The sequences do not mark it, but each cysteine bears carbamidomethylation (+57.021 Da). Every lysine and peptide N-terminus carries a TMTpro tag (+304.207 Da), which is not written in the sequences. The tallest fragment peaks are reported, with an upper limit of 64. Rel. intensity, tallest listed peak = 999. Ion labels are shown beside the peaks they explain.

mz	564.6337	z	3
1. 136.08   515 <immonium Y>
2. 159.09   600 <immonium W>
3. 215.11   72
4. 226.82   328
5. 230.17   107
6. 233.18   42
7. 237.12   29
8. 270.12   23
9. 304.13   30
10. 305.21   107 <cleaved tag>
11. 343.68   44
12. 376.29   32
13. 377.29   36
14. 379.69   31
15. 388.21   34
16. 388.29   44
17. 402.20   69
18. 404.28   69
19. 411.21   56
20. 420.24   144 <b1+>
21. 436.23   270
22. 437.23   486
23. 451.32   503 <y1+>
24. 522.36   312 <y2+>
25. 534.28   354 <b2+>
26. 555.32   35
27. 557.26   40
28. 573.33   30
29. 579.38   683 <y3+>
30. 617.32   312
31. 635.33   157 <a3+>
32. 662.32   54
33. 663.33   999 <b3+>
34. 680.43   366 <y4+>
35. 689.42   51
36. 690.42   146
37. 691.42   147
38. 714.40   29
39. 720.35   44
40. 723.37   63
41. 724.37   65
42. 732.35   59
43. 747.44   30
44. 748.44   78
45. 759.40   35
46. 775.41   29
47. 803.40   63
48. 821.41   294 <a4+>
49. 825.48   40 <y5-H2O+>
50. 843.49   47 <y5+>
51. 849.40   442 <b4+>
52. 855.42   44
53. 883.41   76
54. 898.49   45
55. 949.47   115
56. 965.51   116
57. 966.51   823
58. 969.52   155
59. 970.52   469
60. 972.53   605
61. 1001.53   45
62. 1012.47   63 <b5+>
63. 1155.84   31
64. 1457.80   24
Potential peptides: {"DNT(fo)WYTGAK": "40%"}
Neutral mass: 1690.879 Da

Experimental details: The peptides result from digestion with trypsin. The spectra were recorded on Orbitrap Fusion Lumos.